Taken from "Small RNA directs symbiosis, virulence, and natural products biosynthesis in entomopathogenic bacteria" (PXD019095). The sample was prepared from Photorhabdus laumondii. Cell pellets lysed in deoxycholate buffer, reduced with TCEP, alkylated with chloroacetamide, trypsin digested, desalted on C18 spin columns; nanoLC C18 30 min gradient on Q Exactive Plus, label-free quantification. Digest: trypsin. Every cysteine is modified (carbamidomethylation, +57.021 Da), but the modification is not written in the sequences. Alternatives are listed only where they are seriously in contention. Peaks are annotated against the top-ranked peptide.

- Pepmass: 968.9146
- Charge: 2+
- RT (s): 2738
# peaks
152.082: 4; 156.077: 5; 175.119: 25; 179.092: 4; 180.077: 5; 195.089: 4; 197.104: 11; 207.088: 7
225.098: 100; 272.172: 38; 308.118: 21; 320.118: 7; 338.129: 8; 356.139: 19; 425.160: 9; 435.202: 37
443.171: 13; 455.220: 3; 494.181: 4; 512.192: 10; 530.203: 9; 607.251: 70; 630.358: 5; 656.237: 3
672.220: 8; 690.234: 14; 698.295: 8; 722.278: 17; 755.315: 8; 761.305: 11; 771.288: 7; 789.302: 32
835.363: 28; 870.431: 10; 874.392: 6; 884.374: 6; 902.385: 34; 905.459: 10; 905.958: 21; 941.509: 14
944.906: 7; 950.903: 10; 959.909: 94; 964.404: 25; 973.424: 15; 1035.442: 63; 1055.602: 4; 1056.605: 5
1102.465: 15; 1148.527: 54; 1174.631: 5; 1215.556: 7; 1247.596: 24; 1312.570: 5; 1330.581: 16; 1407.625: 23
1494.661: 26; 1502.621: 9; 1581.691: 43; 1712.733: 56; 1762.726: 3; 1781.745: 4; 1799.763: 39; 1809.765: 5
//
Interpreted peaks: 175.119 = y1 +R | 435.202 = y3 +ME | 607.251 = y5 +GD | 722.278 = y6 +D | 835.363 = y7 +L | 964.404 = y8 +E | 1035.442 = y9 +A | 1148.527 = y10 +I | 1247.596 = y11 +V | 1407.625 = y12 +C | 1494.661 = y13 +S | 1581.691 = y14 +S | 1712.733 = y15 +M | 1799.763 = y16 +S | 225.098 = b2 +HS | 356.139 = b3 +M | 443.171 = b4 +S | 530.203 = b5 +S | 690.234 = b6 +C | 789.302 = b7 +V | 902.385 = b8 +I | 973.424 = b9 +A | 1102.465 = b10 +E | 1215.556 = b11 +L | 1330.581 = b12 +D | 1502.621 = b14 +GD | 1762.726 = b16 +ME | 1781.745 = y16-H2O | 207.088 = b2-H2O | 338.129 = b3-H2O | 425.160 = b4-H2O | 512.192 = b5-H2O | 672.220 = b6-H2O | 771.288 = b7-H2O | 884.374 = b8-H2O | 1312.570 = b12-H2O | 197.104 = a2 | 761.305 = a7 | 874.392 = a8 | 959.909 = precursor-H2O^2
Sequence: HSMSSCVIAELDGDMER
Confidence in the match: 0.99
Modifications: only the fixed ones | Error: +1.1 ppm | Explained intensity: 83% | Cleavages seen: 14 of 16 | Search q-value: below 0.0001 | Protein's organism: Photorhabdus laumondii | Order not fixed by the main ion series: G13-D14, M15-E16